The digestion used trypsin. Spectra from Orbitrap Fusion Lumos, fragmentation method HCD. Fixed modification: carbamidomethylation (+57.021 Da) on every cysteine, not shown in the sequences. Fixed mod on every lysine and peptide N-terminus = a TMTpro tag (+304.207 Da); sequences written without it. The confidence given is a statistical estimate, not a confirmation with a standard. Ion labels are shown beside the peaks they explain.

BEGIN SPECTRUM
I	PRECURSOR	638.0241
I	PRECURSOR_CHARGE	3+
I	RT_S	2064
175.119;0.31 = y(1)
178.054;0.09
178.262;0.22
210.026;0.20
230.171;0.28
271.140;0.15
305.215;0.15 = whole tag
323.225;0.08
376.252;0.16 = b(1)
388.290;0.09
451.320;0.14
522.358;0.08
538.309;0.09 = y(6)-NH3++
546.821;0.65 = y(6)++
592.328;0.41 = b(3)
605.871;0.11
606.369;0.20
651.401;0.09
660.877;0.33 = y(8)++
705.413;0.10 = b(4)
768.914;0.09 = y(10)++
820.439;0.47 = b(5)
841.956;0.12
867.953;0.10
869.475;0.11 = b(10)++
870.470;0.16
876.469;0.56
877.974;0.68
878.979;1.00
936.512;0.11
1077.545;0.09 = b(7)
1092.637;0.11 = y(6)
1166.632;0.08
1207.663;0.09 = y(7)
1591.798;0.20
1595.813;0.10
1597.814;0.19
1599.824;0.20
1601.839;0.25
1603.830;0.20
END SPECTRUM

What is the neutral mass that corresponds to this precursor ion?
1911.050 Da, from (m/z − 1.00728) × 3.

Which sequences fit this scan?
ATDLDQEVKER (prob. 0.90)

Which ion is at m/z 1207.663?
The annotation at m/z 1207.663 is y(7), which stands for the last 7 residues (DQEVKER), charge 1+.

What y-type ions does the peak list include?
y1, y6, y7, y8 and y10.

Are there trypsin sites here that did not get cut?
1; cleavage was missed after K9.